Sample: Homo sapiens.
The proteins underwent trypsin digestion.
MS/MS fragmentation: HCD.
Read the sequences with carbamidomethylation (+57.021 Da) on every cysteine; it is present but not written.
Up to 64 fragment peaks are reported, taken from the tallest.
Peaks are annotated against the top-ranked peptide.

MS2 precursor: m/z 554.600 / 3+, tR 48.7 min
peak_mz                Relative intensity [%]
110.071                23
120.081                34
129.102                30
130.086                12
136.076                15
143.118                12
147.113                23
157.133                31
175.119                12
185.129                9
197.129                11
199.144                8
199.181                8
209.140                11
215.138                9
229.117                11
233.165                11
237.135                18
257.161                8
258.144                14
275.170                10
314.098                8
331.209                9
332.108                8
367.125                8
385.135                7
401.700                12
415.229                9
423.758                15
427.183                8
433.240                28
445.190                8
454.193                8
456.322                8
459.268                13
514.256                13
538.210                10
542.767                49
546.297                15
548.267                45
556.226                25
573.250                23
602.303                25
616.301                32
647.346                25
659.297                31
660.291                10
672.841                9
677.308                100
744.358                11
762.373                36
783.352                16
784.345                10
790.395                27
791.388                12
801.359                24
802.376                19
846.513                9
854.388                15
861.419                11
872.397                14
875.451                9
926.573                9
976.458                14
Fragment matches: {"y1": 147.113, "y2": 275.170, "y4": 433.240, "y5": 548.267, "y6": 677.308, "y7": 790.395, "y8": 861.419, "y9": 976.458, "b5": 573.250, "b7": 801.359, "b8": 872.397, "y1-H2O": 129.102, "y1-NH3": 130.086, "y2-H2O": 257.161, "y2-NH3": 258.144, "y4-H2O": 415.229, "y6-H2O": 659.297, "b4-H2O": 454.193, "b5-NH3": 556.226, "b7-H2O": 783.352, "b8-H2O": 854.388, "int. AI-CO": 157.133, "int. AI": 185.129, "int. TL-H2O": 197.129, "int. TL": 215.138, "int. LN[+0.9840]": 229.117, "int. N[+0.9840]DT-H2O": 314.098, "int. N[+0.9840]DT": 332.108, "int. LN[+0.9840]DT": 445.190}
Assignment: QLN[+0.9840]DTLDAIEDGTQK (confidence 0.95); Q[+0.9840]LNDTLDAIEDGTQK (confidence 0.05)
The site of the modification is ambiguous.
PTMs: deamidation on N3
Formula: C68H112N18O30
Cleavages seen: 9 of 14
Precursor neutral mass: 1660.778 Da
Stretches of unproven order: Q1-T5, G12-T13
Another precursor seems to contribute: HVAATAHNPQGFLIDTSQGVR (4+), giving y1 175.119, b2 237.135, y3 331.209, y4 459.268, y5 546.297, y6 647.346, y7 762.373, y8 875.451